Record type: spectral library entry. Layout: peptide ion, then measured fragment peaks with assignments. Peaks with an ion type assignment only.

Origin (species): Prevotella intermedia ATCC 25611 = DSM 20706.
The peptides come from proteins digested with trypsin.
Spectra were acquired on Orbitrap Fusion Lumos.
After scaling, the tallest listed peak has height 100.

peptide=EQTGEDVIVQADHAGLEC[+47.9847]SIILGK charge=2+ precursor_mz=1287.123
129.1023 13 y1-H2O
130.0863 7 y1-NH3
147.1130 16 y1
186.1238 10 y2-H2O
204.1345 71 y2
240.0982 7 b2-H2O
258.1089 6 b2
288.1194 5 internal TGE
314.2074 3 internal SII
317.2187 100 y3
341.1459 9 b3-H2O
398.1682 5 b4-H2O
403.1464 14 internal TGED
430.3027 63 y4
465.2014 3 internal C[+47.9847]SII
527.2094 8 b5-H2O
543.3867 14 y5
630.4177 13 y6
642.2372 15 b6-H2O
660.2457 5 b6
741.3051 13 b7-H2O
759.3156 10 b7
854.3875 8 b8-H2O
872.3970 6 b8
953.4553 4 b9-H2O
1404.6422 4 b13-H2O
1422.6421 4 b13
1475.6816 3 b14-H2O
1493.6793 6 b14
1550.7040 4 b15
1585.7441 4 y15-NH3
1645.7745 4 b16-H2O
1663.7744 4 b16
1701.8403 4 y16
1774.8092 7 b17-H2O
1792.8251 6 b17
P(correct): 90%

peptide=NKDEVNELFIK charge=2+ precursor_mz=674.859
120.0806 20 imm F
129.1021 95 y1-H2O
130.0861 24 y1-NH3
147.1127 44 y1
225.1347 8 b2-H2O
226.1188 45 b2-NH3
242.1858 5 y2-H2O
243.1454 21 b2
260.1972 30 y2
340.1639 5 b3-H2O
341.1462 13 b3-NH3
357.1776 13 internal NEL
358.1727 22 b3
407.2658 32 y3
415.1880 8 b7^2
456.2456 5 internal VNEL
487.2157 5 b4
504.2470 5 internal NELF
520.3502 11 y4
586.2858 10 b5
617.8390 28 y10^2
649.3917 8 y5
666.3495 22 precursor-NH3^2
666.8493 29 precursor-NH3^2 M+1
763.4372 29 y6
812.3466 6 b7-NH3
829.3706 15 b7
862.5046 20 y7
942.4539 13 b8
943.4528 13 b8 M+1
973.5392 5 y8-H2O
991.5455 41 y8
1088.5720 10 y9-H2O
1106.5736 100 y9
P(correct): 99%

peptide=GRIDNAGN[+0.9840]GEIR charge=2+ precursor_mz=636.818
102.0546 5 imm E
112.0868 3 imm R-NH3
158.0918 5 y1-NH3
175.1187 38 y1
197.1032 18 b2-NH3
214.1295 14 b2
271.1762 10 y2-NH3
288.2030 90 y2
425.2137 5 b4-NH3
442.2409 55 b4
474.2667 100 y4
556.2842 6 b5
571.2824 9 y5-H2O
589.2924 12 y5
627.3202 15 b6
627.8141 23 precursor-H2O^2
628.3139 28 precursor-H2O^2 M+1
646.3150 16 y6
684.3409 12 b7
717.3537 11 y7
799.3690 96 b8
814.3643 6 y8-NH3
831.3946 46 y8
929.3976 5 y9-NH3
946.4240 19 y9
957.4355 19 a10
985.4324 81 b10
1059.5048 16 y10
1070.5208 8 a11
1098.5140 15 b11
P(correct): 99%

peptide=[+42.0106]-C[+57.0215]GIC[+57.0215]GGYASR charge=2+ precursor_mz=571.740
86.0962 8 imm L/I
133.0430 5 imm C(cam)
136.0756 8 imm Y
171.1129 3 internal GI
175.0536 4 a1
175.1190 15 y1
242.0596 20 b2-H2O
260.0703 14 b2
262.1511 4 y2
275.0807 3 internal C[+57.0215]GG
333.1883 7 y3
345.1594 20 a3
355.1443 4 b3-H2O
373.1541 6 b3
385.6660 7 y7^2
496.2520 5 y4
553.2732 13 y5
610.2944 57 y6
753.3002 5 y7-NH3
770.3250 100 y7
883.4086 15 y8
940.4291 8 y9
P(correct): 90%